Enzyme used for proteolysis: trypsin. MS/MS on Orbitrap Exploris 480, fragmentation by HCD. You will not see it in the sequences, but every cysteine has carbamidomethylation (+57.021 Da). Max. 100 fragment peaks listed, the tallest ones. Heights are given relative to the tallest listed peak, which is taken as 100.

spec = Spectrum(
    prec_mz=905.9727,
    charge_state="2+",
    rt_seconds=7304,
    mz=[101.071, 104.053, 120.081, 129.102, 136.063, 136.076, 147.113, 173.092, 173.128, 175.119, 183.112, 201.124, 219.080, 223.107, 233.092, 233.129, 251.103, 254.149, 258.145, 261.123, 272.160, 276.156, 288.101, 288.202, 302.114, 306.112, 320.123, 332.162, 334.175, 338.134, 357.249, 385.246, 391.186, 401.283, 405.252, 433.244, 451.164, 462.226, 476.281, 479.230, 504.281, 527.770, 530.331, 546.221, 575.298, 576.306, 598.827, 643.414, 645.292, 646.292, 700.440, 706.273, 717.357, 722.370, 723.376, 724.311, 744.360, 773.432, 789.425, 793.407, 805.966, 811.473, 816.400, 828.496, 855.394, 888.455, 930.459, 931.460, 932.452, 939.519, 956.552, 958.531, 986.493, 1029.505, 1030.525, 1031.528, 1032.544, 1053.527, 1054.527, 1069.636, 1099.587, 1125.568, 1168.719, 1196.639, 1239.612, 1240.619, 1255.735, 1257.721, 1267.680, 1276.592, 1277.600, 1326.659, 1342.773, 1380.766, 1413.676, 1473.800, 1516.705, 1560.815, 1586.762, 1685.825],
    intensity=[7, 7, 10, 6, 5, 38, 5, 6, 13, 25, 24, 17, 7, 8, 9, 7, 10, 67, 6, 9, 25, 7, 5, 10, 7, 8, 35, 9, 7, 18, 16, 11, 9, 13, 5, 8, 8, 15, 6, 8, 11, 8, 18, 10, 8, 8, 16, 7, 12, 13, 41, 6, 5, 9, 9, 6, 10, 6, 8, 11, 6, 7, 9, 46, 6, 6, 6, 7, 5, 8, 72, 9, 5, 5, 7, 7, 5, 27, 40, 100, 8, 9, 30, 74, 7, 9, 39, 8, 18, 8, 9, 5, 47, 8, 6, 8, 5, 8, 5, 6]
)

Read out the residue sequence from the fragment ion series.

Precursor at m/z 905.9727 and 2+, hence neutral mass 1809.931 Da.

y ladder (C-terminus first), start = water + proton (19.018):
y1 175.119: +156.101 = R
y2 288.202: +113.083 = L/I
y3 401.283: +113.081 = L/I
y4 530.331: +129.048 = E
y5 643.414: +113.083 = L/I
y6 700.440: +57.026 = G
y7 828.496: +128.056 = Q
y8 956.552: +128.056 = Q
y9 1069.636: +113.084 = L/I
y10 1168.719: +99.083 = V
y11 1255.735: +87.016 = S
y12 1342.773: +87.038 = S
y13 1473.800: +131.027 = M
What remains between the final y ion and the whole peptide (MH+)? 337.14 = an unread stretch

b-ion ladder, read starting at the N-terminus, from a single proton (1.007):
b2 251.103: +250.096 = tentatively S + Y, order unknown
b3 338.134: +87.031 = S
b? 855.394: +517.260 = an unread stretch

These steps get as far as {250.096}SMSSVLQQGLELLR, leaving the gaps open. L is written for L/I.

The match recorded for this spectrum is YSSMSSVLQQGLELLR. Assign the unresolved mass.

YS weighs 250.095, for the gap of 250.096.
The peptide's calculated mass is 1809.929 Da.

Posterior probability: 99%
What each peak is: immonium Q (101.071) | immonium M (104.053) | immonium Y (136.076) | y1 (175.119) | internal-SM (219.080) | a2 (223.107) | b2-H2O (233.092) | b2 (251.103) | internal-SSM-H2O (288.101) | y2 (288.202) | internal-SSM (306.112) | b3-H2O (320.123) | b3 (338.134) | y3 (401.283) | b4-H2O (451.164) | y4 (530.331) | y5 (643.414) | y6 (700.440) | y7-NH3 (811.473) | y7 (828.496) | b8 (855.394) | y8-NH3 (939.519) | y8 (956.552) | y9 (1069.636) | y10 (1168.719) | y11 (1255.735) | y12 (1342.773) | y13 (1473.800)
Likely co-fragmented peptide: VTALPDGFEVVATSSNAPYAFIADEK/3 at m/z 904.79, with y1 (147.113) | b2 (201.124) | b3 (272.160) | y2 (276.156) | b4 (385.246) | y3 (391.186) | y6 (722.370) | y7 (793.407) | b9 (930.459) | y9 (1053.527)